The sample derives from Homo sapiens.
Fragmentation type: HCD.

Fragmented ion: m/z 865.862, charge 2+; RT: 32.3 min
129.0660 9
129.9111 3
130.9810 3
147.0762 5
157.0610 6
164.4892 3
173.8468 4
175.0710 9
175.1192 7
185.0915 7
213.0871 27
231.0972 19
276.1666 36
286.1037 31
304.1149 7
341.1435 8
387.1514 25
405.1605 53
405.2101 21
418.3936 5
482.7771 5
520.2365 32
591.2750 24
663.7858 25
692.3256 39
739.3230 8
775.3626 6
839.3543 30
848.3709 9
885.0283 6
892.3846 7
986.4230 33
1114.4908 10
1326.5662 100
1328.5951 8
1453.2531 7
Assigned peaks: 175.1192 (y1 +R) | 276.1666 (y2 +T) | 405.2101 (y3 +E) | 520.2365 (y4 +D) | 591.2750 (y5 +A) | 692.3256 (y6 +T) | 839.3543 (y7 +M(ox)) | 986.4230 (y8 +F) | 1114.4908 (y9 +Q) | 1326.5662 (y11 +PD) | 663.7858 (y11(2+)) | 175.0710 (b2 +SS) | 304.1149 (b3 +E) | 405.1605 (b4 +T) | 775.3626 (y7-64) | 157.0610 (b2-18) | 286.1037 (b3-18) | 387.1514 (b4-18) | 147.0762 (a2) | 185.0915 (PD-28 internal) | 213.0871 (PD internal) | 231.0972 (ET internal) | 341.1435 (PDQ internal)
ID: SSETPDQFM(ox)TADETR (99%)
Modified residues: oxidation on M9 | Matched intensity: 88% | Taxon: Homo sapiens | Residues whose order the peaks leave open: P5-D6